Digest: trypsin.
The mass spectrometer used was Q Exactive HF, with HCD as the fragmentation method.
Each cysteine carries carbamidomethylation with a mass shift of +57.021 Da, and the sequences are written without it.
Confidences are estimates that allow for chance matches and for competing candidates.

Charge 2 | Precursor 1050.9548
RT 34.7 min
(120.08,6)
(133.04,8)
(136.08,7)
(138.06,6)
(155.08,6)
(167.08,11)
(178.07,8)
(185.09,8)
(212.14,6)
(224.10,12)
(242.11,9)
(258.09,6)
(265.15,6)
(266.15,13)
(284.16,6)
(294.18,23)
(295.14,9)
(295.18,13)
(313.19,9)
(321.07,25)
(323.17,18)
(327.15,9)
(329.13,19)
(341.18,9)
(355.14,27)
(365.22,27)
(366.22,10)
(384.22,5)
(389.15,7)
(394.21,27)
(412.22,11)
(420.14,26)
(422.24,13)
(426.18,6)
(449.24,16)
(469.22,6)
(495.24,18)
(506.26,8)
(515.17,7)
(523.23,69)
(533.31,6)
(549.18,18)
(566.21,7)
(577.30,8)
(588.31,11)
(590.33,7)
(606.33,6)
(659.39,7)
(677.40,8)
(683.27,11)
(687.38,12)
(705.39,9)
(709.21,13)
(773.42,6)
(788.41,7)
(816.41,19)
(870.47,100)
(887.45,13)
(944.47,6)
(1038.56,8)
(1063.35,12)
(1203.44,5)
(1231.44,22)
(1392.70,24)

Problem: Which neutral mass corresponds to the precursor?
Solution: A neutral mass of 2099.895 Da follows from (m/z − 1.00728) × 2.

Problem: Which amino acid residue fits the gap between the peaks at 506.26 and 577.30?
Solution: For a gap of 71.04, the match is alanine (A), with residue mass 71.04.

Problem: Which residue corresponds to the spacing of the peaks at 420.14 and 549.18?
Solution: Gap of 129.04 observed, consistent with residue mass 129.04 for glutamate (E).

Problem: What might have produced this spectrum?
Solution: CCVECPPCPAPPVAGPSVF, probability 99%

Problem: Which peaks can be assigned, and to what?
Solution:
- imm F, 120.08
- a1, 133.04
- int GPS-18, 224.10
- int GPS, 242.11
- y2, 265.15
- int PAP, 266.15
- int PSV, 284.16
- int PPV, 294.18
- b2, 321.07
- int CPA, 329.13
- int GPSV, 341.18
- int CPP, 355.14
- int APPV, 365.22
- int CVE, 389.15
- b3, 420.14
- int PPVAG, 422.24
- int PCPA, 426.18
- y4, 449.24
- y5, 506.26
- int CPPC, 515.17
- int PPCPA, 523.23
- int PAPPVA, 533.31
- b4, 549.18
- y6, 577.30
- b5, 709.21
- y8, 773.42
- y9, 870.47
- y11, 1038.56
- b8, 1063.35
- a10, 1203.44
- b10, 1231.44
- y14, 1392.70